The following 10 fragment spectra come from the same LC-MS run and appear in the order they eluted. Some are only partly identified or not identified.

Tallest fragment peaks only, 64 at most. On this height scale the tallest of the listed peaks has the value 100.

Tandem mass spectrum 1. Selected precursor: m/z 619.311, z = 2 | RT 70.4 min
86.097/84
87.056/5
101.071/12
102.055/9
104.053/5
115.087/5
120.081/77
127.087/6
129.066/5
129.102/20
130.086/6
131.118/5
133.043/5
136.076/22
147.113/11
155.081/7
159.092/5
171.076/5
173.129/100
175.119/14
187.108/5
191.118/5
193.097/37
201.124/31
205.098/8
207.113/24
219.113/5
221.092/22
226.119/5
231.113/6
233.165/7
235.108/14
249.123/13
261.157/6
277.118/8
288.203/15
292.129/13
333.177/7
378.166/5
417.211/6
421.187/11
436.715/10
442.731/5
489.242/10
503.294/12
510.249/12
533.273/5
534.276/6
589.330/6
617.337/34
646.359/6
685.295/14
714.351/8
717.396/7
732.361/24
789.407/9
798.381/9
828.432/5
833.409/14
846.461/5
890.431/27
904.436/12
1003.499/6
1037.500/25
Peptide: SIFGTN(+0.98)NSQLR
Posterior probability: 95%
Modified residues: deamidation on N6; Bond coverage: 8 of 10; Observed mass: 1236.607 Da
Peak identities: 175.119 is y1+ | 288.203 is y2+ | 503.294 is y4+ | 617.337 is y5+ | 732.361 is y6+ | 833.409 is y7+ | 417.211 is y7++ | 890.431 is y8+ | 1037.500 is y9+ | 201.124 is b2+ | 714.351 is y6-H2O+ | 436.715 is y8-H2O++ | 510.249 is y9-H2O++ | 173.129 is a2+ | 205.098 is internal FG | 86.097 is immonium L/I | 87.056 is immonium N | 101.071 is immonium Q | 120.081 is immonium F

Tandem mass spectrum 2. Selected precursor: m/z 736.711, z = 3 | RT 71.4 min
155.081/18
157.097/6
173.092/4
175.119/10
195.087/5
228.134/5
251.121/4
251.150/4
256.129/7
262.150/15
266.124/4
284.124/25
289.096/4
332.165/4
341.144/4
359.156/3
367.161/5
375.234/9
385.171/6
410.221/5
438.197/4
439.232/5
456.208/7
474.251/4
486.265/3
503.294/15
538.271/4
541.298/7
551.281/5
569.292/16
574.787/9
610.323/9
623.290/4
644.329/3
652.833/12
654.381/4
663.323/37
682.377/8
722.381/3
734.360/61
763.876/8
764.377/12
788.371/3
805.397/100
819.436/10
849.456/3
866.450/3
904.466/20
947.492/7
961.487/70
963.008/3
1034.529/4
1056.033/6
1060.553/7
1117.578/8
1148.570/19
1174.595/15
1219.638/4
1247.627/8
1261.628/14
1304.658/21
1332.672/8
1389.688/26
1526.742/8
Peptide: PGETALIHGASGGVGVAAC(+57.02)QLSR
Posterior probability: 99%
Modified residues: carbamidomethylation on C19; Bond coverage: 22 of 22; Observed mass: 2207.111 Da
Peak identities: 175.119 is y1+ | 262.150 is y2+ | 375.234 is y3+ | 503.294 is y4+ | 663.323 is y5+ | 332.165 is y5++ | 734.360 is y6+ | 805.397 is y7+ | 904.466 is y8+ | 961.487 is y9+ | 1060.553 is y10+ | 1117.578 is y11+ | 1174.595 is y12+ | 1261.628 is y13+ | 1332.672 is y14+ | 1389.688 is y15+ | 1526.742 is y16+ | 763.876 is y16++ | 963.008 is y20++ | 1056.033 is y22++ | 155.081 is b2+ | 284.124 is b3+ | 385.171 is b4+ | 456.208 is b5+ | 569.292 is b6+ | 682.377 is b7+ | 819.436 is b8+ | 410.221 is b8++ | 947.492 is b10+ | 474.251 is b10++ | 1034.529 is b11+ | 1148.570 is b13+ | 574.787 is b13++ | 1247.627 is b14+ | 1304.658 is b15+ | 652.833 is b15++ | 486.265 is y4-NH3+ | 788.371 is y7-NH3+ | 367.161 is b4-H2O+ | 438.197 is b5-H2O+ | 551.281 is b6-H2O+ | 256.129 is a3+ | 541.298 is a6+ | 654.381 is a7+ | 1219.638 is a14+ | 157.097 is internal GV | 173.092 is internal TA | 195.087 is internal HG | 228.134 is internal GVA | 251.150 is internal IH | 266.124 is internal HGA | 289.096 is internal C(+57.02)Q | 359.156 is internal GETA | 764.377 is y16++ isotope

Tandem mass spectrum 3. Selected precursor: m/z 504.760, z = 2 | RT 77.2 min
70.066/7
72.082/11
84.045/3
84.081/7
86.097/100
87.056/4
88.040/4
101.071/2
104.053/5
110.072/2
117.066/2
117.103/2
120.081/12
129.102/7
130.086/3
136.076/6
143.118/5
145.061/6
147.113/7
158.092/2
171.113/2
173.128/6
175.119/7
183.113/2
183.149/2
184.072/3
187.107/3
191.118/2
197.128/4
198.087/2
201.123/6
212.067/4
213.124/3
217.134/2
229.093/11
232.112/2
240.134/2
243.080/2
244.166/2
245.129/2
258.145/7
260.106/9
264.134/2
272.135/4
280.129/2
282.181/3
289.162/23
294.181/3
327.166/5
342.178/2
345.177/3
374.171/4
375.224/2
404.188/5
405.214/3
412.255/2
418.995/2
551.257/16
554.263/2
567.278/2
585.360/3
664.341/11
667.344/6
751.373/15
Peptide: SGLSLFN(+0.98)NR
Posterior probability: 99%
Modified residues: deamidation on N7; Bond coverage: 7 of 8; Observed mass: 1007.505 Da
Peak identities: 175.119 is y1+ | 289.162 is y2+ | 404.188 is y3+ | 551.257 is y4+ | 664.341 is y5+ | 751.373 is y6+ | 145.061 is b2+ | 258.145 is b3+ | 345.177 is b4+ | 158.092 is y1-NH3+ | 272.135 is y2-NH3+ | 240.134 is b3-H2O+ | 327.166 is b4-H2O+ | 117.066 is a2+ | 143.118 is internal GL-CO | 171.113 is internal GL | 173.128 is internal LS-CO | 183.113 is internal LS-H2O | 201.123 is internal LS | 86.097 is immonium L/I | 87.056 is immonium N | 120.081 is immonium F

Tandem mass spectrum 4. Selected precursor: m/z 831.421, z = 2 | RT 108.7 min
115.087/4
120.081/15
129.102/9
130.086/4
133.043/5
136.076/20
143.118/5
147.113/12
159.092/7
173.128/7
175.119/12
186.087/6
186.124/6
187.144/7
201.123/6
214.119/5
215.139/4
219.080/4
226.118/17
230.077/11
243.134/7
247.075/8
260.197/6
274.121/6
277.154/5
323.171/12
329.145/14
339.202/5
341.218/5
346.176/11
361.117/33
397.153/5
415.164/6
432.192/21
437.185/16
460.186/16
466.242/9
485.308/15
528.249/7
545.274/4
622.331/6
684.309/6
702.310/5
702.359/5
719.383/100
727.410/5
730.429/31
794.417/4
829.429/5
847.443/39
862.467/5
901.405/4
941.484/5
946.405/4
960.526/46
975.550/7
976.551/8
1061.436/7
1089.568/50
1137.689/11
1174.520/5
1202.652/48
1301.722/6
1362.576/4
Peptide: MN(+0.98)NVLELQPGVSGFR
Posterior probability: 95%
Modified residues: deamidation on N2; Bond coverage: 10 of 14; Observed mass: 1660.827 Da
Peak identities: 175.119 is y1+ | 466.242 is y4+ | 622.331 is y6+ | 719.383 is y7+ | 847.443 is y8+ | 960.526 is y9+ | 1089.568 is y10+ | 1202.652 is y11+ | 1301.722 is y12+ | 247.075 is b2+ | 361.117 is b3+ | 460.186 is b4+ | 702.310 is b6+ | 702.359 is y7-NH3+ | 829.429 is y8-H2O+ | 684.309 is b6-H2O+ | 219.080 is a2+ | 432.192 is a4+ | 186.124 is internal NV-CO | 214.119 is internal NV | 215.139 is internal LE-CO | 226.118 is internal QP | 230.077 is internal N(+0.98)N | 243.134 is internal LE | 329.145 is internal N(+0.98)NV | 339.202 is internal LQP | 545.274 is internal PGVSGF | 120.081 is immonium F

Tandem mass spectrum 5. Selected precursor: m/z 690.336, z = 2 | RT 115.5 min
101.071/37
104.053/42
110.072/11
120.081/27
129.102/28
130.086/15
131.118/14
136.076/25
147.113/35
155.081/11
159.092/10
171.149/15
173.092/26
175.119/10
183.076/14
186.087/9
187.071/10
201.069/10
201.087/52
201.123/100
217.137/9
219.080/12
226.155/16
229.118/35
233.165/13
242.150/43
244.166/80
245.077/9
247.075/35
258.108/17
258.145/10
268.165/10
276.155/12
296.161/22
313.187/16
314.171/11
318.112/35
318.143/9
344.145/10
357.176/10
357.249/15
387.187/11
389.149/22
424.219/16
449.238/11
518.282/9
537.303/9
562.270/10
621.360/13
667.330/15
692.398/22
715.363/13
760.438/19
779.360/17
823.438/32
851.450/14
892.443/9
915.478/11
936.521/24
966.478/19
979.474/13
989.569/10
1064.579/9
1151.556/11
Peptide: DLGQDALN(+0.98)EYLK
Posterior probability: 70%
Observed mass: 1378.657 Da
Peak identities: 147.113 is y1+ | 667.330 is y5+ | 851.450 is y7+ | 966.478 is y8+ | 1151.556 is y10+ | 229.118 is b2+ | 129.102 is y1-H2O+ | 130.086 is y1-NH3+ | 201.123 is a2+ | 258.145 is a3+ | 101.071 is immonium Q | 136.076 is immonium Y

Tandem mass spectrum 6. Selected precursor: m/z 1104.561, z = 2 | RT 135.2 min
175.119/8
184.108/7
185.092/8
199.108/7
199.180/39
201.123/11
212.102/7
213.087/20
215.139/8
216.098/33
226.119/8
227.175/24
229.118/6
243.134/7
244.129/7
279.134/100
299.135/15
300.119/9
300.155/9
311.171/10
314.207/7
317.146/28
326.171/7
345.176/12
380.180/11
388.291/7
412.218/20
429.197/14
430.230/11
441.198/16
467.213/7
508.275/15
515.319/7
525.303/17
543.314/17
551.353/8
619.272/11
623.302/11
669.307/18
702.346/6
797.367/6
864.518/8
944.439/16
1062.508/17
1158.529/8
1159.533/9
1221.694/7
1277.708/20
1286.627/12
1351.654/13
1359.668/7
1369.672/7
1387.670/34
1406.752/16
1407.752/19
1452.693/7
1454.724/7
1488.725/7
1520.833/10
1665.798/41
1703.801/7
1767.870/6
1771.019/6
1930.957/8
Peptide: LLSQTPDIDLDQFVDKTPY
Posterior probability: 90%
Modified residues: none; Bond coverage: 7 of 18; Observed mass: 2207.107 Da; Peptide ends: one end was not made by the enzyme
Peak identities: 279.134 is y2+ | 380.180 is y3+ | 508.275 is y4+ | 623.302 is y5+ | 1665.798 is y14+ | 227.175 is b2+ | 314.207 is b3+ | 543.314 is b5+ | 525.303 is b5-H2O+ | 199.180 is a2+ | 515.319 is a5+ | 299.135 is internal SQT-H2O | 317.146 is internal SQT | 326.171 is internal PDI | 345.176 is internal DKT | 430.230 is internal LSQT | 441.198 is internal PDID | 669.307 is internal PDIDLD

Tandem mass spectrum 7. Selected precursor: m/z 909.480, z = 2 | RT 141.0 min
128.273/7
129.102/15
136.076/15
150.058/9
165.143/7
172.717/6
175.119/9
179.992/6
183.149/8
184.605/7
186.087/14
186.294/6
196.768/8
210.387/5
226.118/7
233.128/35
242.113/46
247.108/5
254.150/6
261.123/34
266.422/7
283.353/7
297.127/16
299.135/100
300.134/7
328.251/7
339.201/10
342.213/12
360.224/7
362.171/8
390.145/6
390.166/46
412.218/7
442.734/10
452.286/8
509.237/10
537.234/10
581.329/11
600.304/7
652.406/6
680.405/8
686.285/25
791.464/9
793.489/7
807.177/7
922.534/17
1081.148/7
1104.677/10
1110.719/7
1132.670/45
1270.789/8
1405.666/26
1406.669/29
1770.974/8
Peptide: KNVPQLLEPIPYEFM
Posterior probability: 99%
Modified residues: none; Bond coverage: 7 of 14; Observed mass: 1816.945 Da; Peptide ends: one end was not made by the enzyme
Peak identities: 150.058 is y1+ | 297.127 is y2+ | 686.285 is y5+ | 342.213 is b3+ | 680.405 is b6+ | 793.489 is b7+ | 922.534 is b8+ | 1132.670 is b10+ | 226.118 is b2-NH3+ | 1104.677 is a10+ | 339.201 is internal PQL | 390.166 is internal PYE | 452.286 is internal PQLL | 537.234 is internal PYEF | 581.329 is internal PQLLE | 600.304 is internal PIPYE | 136.076 is immonium Y

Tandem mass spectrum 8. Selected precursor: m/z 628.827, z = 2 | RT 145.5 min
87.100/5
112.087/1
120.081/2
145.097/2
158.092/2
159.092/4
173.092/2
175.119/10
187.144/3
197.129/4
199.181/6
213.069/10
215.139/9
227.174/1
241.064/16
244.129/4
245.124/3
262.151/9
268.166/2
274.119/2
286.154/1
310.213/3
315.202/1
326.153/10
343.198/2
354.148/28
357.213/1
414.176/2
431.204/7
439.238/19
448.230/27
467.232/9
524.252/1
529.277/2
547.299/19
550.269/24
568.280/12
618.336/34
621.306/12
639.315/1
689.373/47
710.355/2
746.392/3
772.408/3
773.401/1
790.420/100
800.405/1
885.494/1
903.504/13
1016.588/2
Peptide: C(+39.99)PIITAAVWSR
Posterior probability: 75%
Observed mass: 1255.639 Da
Peak identities: 175.119 is y1+ | 262.151 is y2+ | 448.230 is y3+ | 547.299 is y4+ | 618.336 is y5+ | 689.373 is y6+ | 790.420 is y7+ | 903.504 is y8+ | 1016.588 is y9+ | 241.064 is b2+ | 354.148 is b3+ | 467.232 is b4+ | 568.280 is b5+ | 639.315 is b6+ | 710.355 is b7+ | 158.092 is y1-NH3+ | 245.124 is y2-NH3+ | 431.204 is y3-NH3+ | 772.408 is y7-H2O+ | 773.401 is y7-NH3+ | 885.494 is y8-H2O+ | 550.269 is b5-H2O+ | 621.306 is b6-H2O+ | 213.069 is a2+ | 326.153 is a3+ | 439.238 is a4+ | 145.097 is internal TA-CO | 173.092 is internal TA | 187.144 is internal IT-CO | 197.129 is internal IT-H2O | 199.181 is internal II-CO | 215.139 is internal IT | 227.174 is internal II | 244.129 is internal TAA | 274.119 is internal WS | 286.154 is internal VW | 343.198 is internal TAAV | 357.213 is internal ITAA | 112.087 is immonium R-NH3 | 159.092 is immonium W

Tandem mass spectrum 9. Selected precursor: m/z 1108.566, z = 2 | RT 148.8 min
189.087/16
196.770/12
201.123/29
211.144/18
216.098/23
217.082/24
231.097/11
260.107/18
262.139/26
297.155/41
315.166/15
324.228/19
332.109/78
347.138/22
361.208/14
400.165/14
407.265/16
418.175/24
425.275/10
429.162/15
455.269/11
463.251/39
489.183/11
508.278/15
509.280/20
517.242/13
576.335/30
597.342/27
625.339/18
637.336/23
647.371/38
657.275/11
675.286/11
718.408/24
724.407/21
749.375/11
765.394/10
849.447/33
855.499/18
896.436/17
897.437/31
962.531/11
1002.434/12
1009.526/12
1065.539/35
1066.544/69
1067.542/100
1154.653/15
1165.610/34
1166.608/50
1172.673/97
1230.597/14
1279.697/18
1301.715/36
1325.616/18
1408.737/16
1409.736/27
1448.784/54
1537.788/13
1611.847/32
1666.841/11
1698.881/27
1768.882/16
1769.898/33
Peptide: VSQMASYFEPLIMAAIGTASK via the M+1 peak
Posterior probability: 99%
Modified residues: none; Bond coverage: 13 of 20; Observed mass: 2215.117 Da (M+1 peak)
Peak identities: 463.251 is y5+ | 576.335 is y6+ | 647.371 is y7+ | 718.408 is y8+ | 849.447 is y9+ | 962.531 is y10+ | 1172.673 is y12+ | 1301.715 is y13+ | 1448.784 is y14+ | 1611.847 is y15+ | 1698.881 is y16+ | 1769.898 is y17+ | 315.166 is b3+ | 517.242 is b5+ | 1154.653 is y12-H2O+ | 297.155 is b3-H2O+ | 324.228 is internal PLI | 347.138 is internal SQM | 418.175 is internal SQMA | 455.269 is internal PLIM | 597.342 is internal PLIMAA

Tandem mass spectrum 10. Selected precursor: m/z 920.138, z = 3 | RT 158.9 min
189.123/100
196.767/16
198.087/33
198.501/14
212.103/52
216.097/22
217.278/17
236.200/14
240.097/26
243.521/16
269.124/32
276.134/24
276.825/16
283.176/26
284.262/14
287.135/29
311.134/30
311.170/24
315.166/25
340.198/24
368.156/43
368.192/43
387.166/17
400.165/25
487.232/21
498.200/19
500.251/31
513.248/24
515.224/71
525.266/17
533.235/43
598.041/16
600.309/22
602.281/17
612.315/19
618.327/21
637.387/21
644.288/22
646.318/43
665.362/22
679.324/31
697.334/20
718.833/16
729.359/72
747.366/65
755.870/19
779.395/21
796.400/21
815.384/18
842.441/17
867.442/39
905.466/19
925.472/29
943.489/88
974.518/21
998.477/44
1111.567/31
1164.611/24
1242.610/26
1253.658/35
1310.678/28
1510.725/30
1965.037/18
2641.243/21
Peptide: EQAGFITPVPGGVGPMTVAMLMANTVLG
Posterior probability: 90%
Modified residues: none; Bond coverage: 7 of 27; Observed mass: 2757.392 Da; Peptide ends: one end was not made by the enzyme
Peak identities: 189.123 is y2+ | 533.235 is b5+ | 646.318 is b6+ | 747.366 is b7+ | 943.489 is b9+ | 1253.658 is b13+ | 1310.678 is b14+ | 240.097 is b2-H2O+ | 311.134 is b3-H2O+ | 368.156 is b4-H2O+ | 515.224 is b5-H2O+ | 729.359 is b7-H2O+ | 925.472 is b9-H2O+ | 618.327 is a6+ | 212.103 is internal PGG | 269.124 is internal ANT-H2O | 276.134 is internal AGF | 287.135 is internal ANT | 311.170 is internal VPGG | 315.166 is internal NTV | 368.192 is internal PGGVG | 500.251 is internal PMTVA

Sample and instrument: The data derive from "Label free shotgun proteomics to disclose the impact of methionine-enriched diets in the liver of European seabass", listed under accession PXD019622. The specimen is from Dicentrarchus labrax. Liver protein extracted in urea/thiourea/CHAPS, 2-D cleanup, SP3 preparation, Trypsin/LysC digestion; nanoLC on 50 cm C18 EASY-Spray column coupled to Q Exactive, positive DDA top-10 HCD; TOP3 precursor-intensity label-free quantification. Recorded for this sample: material: liver; time: 85 days of feeding. The digestion used trypsin. The experiment used Q Exactive as its mass spectrometer.